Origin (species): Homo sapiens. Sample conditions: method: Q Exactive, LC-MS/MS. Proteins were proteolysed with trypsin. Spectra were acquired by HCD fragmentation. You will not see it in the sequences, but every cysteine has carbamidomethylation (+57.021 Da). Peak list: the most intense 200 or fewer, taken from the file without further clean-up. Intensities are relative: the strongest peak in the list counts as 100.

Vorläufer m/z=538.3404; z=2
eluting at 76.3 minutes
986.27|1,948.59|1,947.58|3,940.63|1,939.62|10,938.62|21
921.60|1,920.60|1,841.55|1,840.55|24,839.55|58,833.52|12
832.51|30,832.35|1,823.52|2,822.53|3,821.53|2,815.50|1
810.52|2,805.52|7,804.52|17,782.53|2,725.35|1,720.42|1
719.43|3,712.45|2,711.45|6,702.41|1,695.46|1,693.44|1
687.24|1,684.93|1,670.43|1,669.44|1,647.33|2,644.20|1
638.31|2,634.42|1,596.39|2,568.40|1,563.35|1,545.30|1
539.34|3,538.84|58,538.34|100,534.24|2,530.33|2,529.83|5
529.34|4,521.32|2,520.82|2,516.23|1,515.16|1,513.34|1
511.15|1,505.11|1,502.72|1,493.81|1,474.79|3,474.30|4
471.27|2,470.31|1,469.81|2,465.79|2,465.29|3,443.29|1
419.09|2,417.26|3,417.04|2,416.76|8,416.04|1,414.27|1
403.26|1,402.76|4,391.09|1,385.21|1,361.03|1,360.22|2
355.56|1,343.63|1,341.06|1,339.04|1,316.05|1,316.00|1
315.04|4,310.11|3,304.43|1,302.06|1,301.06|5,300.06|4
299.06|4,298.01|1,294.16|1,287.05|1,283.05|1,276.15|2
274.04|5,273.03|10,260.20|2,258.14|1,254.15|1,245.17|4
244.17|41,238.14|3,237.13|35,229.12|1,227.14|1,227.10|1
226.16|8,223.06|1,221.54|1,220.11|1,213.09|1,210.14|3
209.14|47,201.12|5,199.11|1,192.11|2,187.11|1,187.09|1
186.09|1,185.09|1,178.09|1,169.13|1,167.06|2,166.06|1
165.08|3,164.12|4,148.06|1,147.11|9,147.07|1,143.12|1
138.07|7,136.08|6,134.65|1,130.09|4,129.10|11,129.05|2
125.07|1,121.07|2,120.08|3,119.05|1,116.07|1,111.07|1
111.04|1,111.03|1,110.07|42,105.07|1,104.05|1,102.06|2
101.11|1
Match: HVGLRVGIPK (almost certain)
Mods: none | Monoisotopic mass: 1074.6662 Da | Error: +0.0 ppm | Matched intensity: 78% | Source protein: 3-ketoacyl-CoA thiolase, mitochondrial (ACAA2, P42765) | Protein positions: 72-81 | Neutral mass: 1074.666 Da
Fragment ions: 101.11 -> imm. K, 110.07 -> imm. H, 111.07 -> imm. H+i, 129.10 -> y1-H2O, 130.09 -> y1-NH3, 147.11 -> y1, 209.14 -> a2, 210.14 -> a2+i, 226.16 -> y2-H2O, 227.14 -> y2-NH3, 237.13 -> b2, 238.14 -> b2+i, 244.17 -> y2, 245.17 -> y2+i, 294.16 -> b3, 360.22 -> b7^2, 414.27 -> y4, 416.76 -> b8^2, 417.26 -> b8^2+i, 465.29 -> b9^2, 465.79 -> b9^2+i, 469.81 -> y9^2, 470.31 -> y9^2+i, 513.34 -> y5, 529.34 -> precursor-H2O^2, 529.83 -> precursor-NH3^2, 538.34 -> precursor^2, 538.84 -> precursor^2+i, 539.34 -> precursor^2+2i, 563.35 -> b5, 669.44 -> y6, 702.41 -> b7-NH3, 719.43 -> b7, 782.53 -> y7, 804.52 -> a8, 805.52 -> a8+i, 815.50 -> b8-NH3, 822.53 -> y8-NH3, 832.51 -> b8, 833.52 -> b8+i, 839.55 -> y8, 840.55 -> y8+i, 841.55 -> y8+2i, 938.62 -> y9, 939.62 -> y9+i